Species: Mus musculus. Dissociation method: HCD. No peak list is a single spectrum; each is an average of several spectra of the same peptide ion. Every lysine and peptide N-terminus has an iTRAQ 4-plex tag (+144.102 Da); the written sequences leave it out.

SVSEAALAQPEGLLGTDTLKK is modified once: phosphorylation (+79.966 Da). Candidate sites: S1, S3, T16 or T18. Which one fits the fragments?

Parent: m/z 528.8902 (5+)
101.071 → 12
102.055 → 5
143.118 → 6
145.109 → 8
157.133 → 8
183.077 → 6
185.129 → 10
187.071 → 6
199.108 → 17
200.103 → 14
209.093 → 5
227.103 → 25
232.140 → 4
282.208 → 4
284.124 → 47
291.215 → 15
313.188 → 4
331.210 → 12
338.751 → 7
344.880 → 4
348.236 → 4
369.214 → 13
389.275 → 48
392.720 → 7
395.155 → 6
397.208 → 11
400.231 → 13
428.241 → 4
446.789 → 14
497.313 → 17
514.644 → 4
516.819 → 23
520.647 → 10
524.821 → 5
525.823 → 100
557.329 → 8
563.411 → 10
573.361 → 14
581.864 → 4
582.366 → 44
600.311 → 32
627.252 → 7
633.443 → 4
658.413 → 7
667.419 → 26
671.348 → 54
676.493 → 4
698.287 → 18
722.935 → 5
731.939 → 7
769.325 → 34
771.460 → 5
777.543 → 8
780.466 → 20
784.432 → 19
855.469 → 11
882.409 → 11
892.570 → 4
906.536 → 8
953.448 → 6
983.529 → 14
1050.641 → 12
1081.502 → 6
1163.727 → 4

A modification at S3 accounts for b1 at 232.140 and b2 at 331.210, whereas one at S1 does not. When tested against y7++ at 525.823, y8++ at 582.366 and b6 at 769.325, the placement at S3 holds and the placement at T16 does not. Ion evidence (y4++ at 389.275, y7++ at 525.823 and y8++ at 582.366) fits S3, not T18. Site: S3. Peptide: SVS(+79.97)EAALAQPEGLLGTDTLKK.

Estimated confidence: near certain
Fragment ions: 291.22 (y1), 563.41 (y2), 282.21 (y2++), 676.49 (y3), 338.75 (y3++), 777.54 (y4), 389.28 (y4++), 892.57 (y5), 446.79 (y5++), 497.31 (y6++), 1050.64 (y7), 525.82 (y7++), 1163.73 (y8), 582.37 (y8++), 667.42 (y10++), 731.94 (y11++), 780.47 (y12++), 520.65 (y12+++), 232.14 (b1), 331.21 (b2), 627.25 (b4), 698.29 (b5), 769.33 (b6), 882.41 (b7), 953.45 (b8), 1081.50 (b9), 516.82 (y7-H2O++), 573.36 (y8-H2O++), 658.41 (y10-H2O++), 722.94 (y11-H2O++), 771.46 (y12-H2O++), 400.23 (b3-H3PO4), 600.31 (b5-H3PO4), 671.35 (b6-H3PO4), 784.43 (b7-H3PO4), 855.47 (b8-H3PO4), 983.53 (b9-H3PO4), 157.13 (internal AL-CO), 185.13 (internal AL), 187.07 (internal EG), 199.11 (internal PE-CO), 200.10 (internal AQ), 209.09 (internal PE-H2O), 227.10 (internal PE), 284.12 (internal PEG), 313.19 (internal LAQ), 397.21 (internal PEGL), 101.07 (immonium Q), 102.06 (immonium E), 145.11 (whole tag)